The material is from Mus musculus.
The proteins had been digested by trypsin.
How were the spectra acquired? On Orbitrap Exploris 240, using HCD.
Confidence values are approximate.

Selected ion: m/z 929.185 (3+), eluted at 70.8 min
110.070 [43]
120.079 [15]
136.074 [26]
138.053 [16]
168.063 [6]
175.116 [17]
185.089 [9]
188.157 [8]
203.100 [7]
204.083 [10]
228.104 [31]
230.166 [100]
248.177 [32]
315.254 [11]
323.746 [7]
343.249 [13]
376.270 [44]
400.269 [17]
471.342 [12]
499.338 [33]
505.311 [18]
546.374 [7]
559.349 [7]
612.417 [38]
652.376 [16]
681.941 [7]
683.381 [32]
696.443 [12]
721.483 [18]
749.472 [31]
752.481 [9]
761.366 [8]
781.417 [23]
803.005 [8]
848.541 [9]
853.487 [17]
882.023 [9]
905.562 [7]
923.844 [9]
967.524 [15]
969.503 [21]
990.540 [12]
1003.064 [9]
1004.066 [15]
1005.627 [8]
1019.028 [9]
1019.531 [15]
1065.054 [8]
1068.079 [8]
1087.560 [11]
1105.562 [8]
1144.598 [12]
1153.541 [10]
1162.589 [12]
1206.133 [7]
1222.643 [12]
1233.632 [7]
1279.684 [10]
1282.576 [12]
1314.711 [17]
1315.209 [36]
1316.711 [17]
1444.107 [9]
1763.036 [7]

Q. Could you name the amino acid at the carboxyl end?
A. K, that is, lysine.

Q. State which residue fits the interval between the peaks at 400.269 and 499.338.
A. The gap is 99.069, which matches valine (V), residue mass 99.068.

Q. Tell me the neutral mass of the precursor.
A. 2784.533 Da, where the mass equals 3 times (m/z − 1.00728).

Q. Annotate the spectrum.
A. 110.070 imm(H), 120.079 imm(F), 230.166 cleaved tag, 315.254 a1, 343.249 b1, 376.270 y1, 400.269 b2, 471.342 a3, 499.338 b3, 505.311 y2, 612.417 b4, 652.376 y3, 721.483 a5, 749.472 b5, 752.481 b10²⁺, 781.417 y4, 848.541 b6, 905.562 b7, 969.503 y12²⁺, 1003.064 b14²⁺, 1019.028 y13²⁺, 1019.531 y13²⁺ 13C, 1087.560 y14²⁺, 1153.541 y7, 1282.576 y8

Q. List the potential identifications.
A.
  (tmt)-LGVLHVGQK(tmt)LEEQDEFEK(tmt)	firm, 99%

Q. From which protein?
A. Phosphatidylinositol-3-phosphatase SAC1 (Sacm1l, Q9EP69), residues 415 to 432.

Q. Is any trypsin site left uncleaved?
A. The count is 1, after K9.

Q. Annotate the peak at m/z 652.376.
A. That peak, m/z 652.376, is y3: the last 3 residues (FEK), charge 1+.